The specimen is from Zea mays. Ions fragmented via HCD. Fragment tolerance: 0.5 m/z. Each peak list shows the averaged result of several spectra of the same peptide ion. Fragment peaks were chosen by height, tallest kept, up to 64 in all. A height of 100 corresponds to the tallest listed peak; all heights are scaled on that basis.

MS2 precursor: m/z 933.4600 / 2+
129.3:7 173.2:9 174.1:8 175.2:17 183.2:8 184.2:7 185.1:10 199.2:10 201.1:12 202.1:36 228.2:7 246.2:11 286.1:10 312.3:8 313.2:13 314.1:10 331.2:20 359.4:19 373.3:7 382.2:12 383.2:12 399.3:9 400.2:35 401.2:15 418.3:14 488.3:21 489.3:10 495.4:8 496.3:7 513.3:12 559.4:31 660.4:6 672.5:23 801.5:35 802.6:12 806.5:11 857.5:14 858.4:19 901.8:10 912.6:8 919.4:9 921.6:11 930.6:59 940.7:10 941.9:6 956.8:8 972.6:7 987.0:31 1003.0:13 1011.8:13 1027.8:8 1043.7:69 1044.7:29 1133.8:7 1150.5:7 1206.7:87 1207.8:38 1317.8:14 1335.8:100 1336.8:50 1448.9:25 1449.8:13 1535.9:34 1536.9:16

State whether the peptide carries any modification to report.
Nope.

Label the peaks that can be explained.
y1+ 175.2; b2-NH3+ 185.1; b2+ 202.1; y2-H2O+ 228.2; y2+ 246.2; b3-H2O+ 313.2; b3+ 331.2; y3+ 359.4; b4-H2O+ 400.2; b4+ 418.3; y4+ 488.3; b5-H2O+ 513.3; y5+ 559.4; b6+ 660.4; y6+ 672.5; y7+ 801.5; y7+ M+1 802.6; b7-NH3+ 806.5; y8-H2O+ 912.6; y8+ 930.6; y9+ 1043.7; y9+ M+1 1044.7; y10+ 1206.7; y10+ M+1 1207.8; y11-H2O+ 1317.8; y11+ 1335.8; y11+ M+1 1336.8; y12+ 1448.9; y12+ M+1 1449.8; y13+ 1535.9; y13+ M+1 1536.9

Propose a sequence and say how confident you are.
NSESIEYLEEIAELAR (secure)

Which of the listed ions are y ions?
y1, y2, y3, y4, y5, y6, y7, y8, y9, y10, y11, y12 and y13.

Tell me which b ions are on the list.
b2, b3, b4 and b6.

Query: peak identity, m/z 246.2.
What appears at m/z 246.2 is y2+, namely the last 2 residues (AR), charge 1+.

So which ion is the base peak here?
m/z 1335.8, ion y11+, the last 11 residues (EYLEEIAELAR), charge 1+.